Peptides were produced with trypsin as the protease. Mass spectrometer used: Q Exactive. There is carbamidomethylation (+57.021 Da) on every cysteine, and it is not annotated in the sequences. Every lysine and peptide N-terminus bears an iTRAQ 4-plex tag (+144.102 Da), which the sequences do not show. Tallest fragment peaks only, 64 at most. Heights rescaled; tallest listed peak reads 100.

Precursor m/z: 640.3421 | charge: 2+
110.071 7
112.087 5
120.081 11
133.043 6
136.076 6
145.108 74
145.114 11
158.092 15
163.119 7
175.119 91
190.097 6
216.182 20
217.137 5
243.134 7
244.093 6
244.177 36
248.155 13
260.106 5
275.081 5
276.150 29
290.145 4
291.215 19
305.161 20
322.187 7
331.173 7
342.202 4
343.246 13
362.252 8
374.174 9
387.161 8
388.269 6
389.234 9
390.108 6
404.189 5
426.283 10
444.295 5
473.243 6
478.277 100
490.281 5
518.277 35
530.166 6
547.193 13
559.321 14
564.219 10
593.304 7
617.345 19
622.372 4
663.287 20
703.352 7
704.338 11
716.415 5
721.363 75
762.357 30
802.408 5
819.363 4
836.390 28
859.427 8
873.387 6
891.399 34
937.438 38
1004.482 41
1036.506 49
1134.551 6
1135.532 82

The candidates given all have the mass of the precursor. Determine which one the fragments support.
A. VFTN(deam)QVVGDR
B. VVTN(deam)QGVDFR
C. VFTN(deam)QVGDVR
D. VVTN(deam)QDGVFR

D; VVTN(deam)QDGVFR. In terms of matched b and y ions, the counts are 4 for A, 11 for B, 3 for C and 14 for D.

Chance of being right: 99%
Fragment annotation: 112.087 = Imm-R-NH3, 120.081 = Imm-F, 145.108 = whole tag, 158.092 = y1-NH3, 175.119 = y1, 216.182 = a1, 244.093 = N(deam)Q internal, 244.177 = b1, 305.161 = y2-NH3, 322.187 = y2, 343.246 = b2, 426.283 = b3-H2O, 444.295 = b3, 478.277 = y4, 559.321 = b4, 593.304 = y5, 703.352 = y6-H2O, 704.338 = y6-NH3, 721.363 = y6, 802.408 = b6, 819.363 = y7-NH3, 836.390 = y7, 859.427 = b7, 937.438 = y8, 1036.506 = y9